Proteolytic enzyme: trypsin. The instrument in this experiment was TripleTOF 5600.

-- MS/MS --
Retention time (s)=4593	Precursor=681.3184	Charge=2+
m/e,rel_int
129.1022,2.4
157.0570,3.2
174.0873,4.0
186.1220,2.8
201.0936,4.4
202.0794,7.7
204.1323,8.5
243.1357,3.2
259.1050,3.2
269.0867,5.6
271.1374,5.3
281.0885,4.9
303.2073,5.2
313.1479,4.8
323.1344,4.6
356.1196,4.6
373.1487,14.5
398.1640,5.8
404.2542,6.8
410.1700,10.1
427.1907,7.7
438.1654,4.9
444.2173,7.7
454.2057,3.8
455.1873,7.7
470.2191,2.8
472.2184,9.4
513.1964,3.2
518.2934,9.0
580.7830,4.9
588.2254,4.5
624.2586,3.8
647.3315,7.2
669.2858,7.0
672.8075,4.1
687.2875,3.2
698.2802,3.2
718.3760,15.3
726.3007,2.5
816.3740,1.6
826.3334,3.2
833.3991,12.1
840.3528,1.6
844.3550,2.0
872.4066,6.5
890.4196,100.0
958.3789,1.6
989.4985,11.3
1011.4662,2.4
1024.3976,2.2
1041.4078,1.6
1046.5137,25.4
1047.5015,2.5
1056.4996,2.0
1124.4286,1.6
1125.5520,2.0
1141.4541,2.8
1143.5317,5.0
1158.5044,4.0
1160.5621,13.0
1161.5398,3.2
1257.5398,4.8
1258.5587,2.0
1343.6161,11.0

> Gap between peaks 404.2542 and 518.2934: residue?
The residue mass of asparagine (N) is 114.0429, which matches the gap of 114.0392.

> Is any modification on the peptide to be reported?
No, nothing to report.

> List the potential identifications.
{"NSNGVGDAENTVGK": "very strong"}

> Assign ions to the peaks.
y1-H2O (129.1022) | a2 (174.0873) | b2 (202.0794) | y2 (204.1323) | SNG internal (259.1050) | y3 (303.2073) | b4-NH3 (356.1196) | b4 (373.1487) | y4 (404.2542) | b5-H2O (454.2057) | b5-NH3 (455.1873) | b5 (472.2184) | y5 (518.2934) | y12(2+) (580.7830) | y6 (647.3315) | parent-NH3(2+) (672.8075) | b8-NH3 (698.2802) | y7 (718.3760) | y8-NH3 (816.3740) | b9-H2O (826.3334) | y8 (833.3991) | b9 (844.3550) | y9-H2O (872.4066) | y9 (890.4196) | b10 (958.3789) | y10 (989.4985) | b11-H2O (1041.4078) | y11 (1046.5137) | b12-NH3 (1141.4541) | y12-NH3 (1143.5317) | b12 (1158.5044) | y12 (1160.5621)

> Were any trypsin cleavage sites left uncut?
Missed cleavages: none.

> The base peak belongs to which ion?
m/z 890.4196 = y9; the last 9 residues (GDAENTVGK), charge 1+.